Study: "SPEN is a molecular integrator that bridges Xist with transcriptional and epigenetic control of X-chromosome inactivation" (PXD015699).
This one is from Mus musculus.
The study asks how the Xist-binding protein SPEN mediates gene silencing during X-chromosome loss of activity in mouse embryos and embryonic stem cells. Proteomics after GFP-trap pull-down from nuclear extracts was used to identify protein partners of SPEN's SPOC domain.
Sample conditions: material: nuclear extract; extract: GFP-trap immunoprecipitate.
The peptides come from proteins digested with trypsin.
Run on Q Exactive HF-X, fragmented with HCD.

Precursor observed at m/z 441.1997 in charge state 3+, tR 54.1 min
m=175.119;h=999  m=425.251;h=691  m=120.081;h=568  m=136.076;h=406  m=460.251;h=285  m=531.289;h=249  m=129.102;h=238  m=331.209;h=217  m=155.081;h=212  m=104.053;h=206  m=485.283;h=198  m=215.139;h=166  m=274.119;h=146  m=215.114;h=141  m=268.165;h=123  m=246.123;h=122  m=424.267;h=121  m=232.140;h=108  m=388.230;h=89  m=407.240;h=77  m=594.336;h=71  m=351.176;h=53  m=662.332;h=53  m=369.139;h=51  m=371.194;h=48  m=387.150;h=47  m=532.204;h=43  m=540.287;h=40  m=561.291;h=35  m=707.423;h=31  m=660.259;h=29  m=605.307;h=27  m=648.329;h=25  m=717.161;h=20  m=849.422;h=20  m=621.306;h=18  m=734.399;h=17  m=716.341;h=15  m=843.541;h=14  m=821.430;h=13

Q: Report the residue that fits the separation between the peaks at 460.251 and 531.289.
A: A residue mass of 71.037, that of alanine (A), matches the observed gap of 71.038.

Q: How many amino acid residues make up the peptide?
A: Peptide length = 11 residues.

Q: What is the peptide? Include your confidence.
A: SWEEQMAEVGR - confident

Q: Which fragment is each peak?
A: imm. M = 104.053, y1 = 175.119, y2-NH3 = 215.114, y2 = 232.140, a2 = 246.123, b2 = 274.119, y3 = 331.209, internal EEQ-H2O = 369.139, internal EEQ = 387.150, y4 = 460.251, y5 = 531.289, b4 = 532.204, b5 = 660.259, y6 = 662.332